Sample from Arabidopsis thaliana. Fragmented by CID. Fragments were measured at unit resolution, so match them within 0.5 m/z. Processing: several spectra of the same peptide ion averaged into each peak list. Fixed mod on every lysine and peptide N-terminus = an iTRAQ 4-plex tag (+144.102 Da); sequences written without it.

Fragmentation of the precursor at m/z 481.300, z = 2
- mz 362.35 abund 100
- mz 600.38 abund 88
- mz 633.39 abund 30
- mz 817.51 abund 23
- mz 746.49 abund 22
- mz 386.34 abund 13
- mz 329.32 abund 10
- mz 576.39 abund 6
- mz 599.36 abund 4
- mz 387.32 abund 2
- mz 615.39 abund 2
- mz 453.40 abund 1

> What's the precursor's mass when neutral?
960.585 Da, obtained as 2 × (m/z − 1.00728).

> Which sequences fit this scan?
AIGVDAK - firm, 98%

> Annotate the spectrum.
362.35: y2 | 576.39: y4 | 633.39: y5 | 746.49: y6 | 329.32: b2 | 386.34: b3 | 600.38: b5 | 615.39: y5-18 | 387.32: b3 iso1